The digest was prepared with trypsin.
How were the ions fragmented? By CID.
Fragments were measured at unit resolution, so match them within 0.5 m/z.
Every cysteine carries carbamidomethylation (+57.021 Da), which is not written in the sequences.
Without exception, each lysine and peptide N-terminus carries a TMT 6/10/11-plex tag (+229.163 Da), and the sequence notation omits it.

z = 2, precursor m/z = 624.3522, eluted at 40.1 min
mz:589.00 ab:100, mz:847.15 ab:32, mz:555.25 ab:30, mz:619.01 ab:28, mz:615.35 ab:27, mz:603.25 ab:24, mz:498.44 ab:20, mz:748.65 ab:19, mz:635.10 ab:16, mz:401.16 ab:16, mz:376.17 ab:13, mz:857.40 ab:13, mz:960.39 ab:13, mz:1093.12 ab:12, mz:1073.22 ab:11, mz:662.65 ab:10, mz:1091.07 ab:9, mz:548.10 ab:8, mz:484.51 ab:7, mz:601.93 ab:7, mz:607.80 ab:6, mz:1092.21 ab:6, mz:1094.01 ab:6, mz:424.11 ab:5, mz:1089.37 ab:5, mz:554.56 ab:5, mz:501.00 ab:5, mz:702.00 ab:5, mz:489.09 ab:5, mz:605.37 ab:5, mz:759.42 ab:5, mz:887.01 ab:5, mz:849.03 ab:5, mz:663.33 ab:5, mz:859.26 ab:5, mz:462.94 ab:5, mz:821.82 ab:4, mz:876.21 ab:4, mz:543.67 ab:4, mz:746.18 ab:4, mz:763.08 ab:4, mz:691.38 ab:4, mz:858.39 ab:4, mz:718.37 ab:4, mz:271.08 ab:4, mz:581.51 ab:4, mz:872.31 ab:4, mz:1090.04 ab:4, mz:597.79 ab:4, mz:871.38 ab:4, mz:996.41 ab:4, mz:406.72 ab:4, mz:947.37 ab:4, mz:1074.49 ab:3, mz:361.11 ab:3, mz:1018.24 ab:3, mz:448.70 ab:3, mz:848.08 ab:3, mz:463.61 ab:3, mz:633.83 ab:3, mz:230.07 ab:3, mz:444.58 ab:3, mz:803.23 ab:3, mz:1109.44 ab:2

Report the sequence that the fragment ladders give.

Neutral mass 1246.690 Da (precursor m/z 624.3522, 2+).

b ions in order from the N-terminus, measured from a proton (1.007):
b1 361.11: +360.10 = M with the terminal +229.16
b2 489.09: +127.98 = Q
b4 718.37: +229.28 = a gap, perhaps D + N, or Q + T
b5 847.15: +128.78 = E
b6 960.39: +113.24 = L/I
b7 1073.22: +112.83 = L/I
From the final b ion to the whole peptide (MH+ minus water): 156.47 = R

That gives MQ<229.28>ELLR; these steps do not settle the rest. L is written for L/I.

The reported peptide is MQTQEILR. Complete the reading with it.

TQ accounts for the 229.28 gap (calc. 229.106).
Calculated mass 1246.691 Da; observed 1246.690 Da.

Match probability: 0.95
Peak labels: {"271.08": "y2-NH3", "361.11": "b1", "401.16": "y3", "489.09": "b2", "615.35": "prec-H2O^2", "718.37": "b4", "759.42": "y6", "847.15": "b5", "848.08": "b5 13C", "960.39": "b6", "1073.22": "b7"}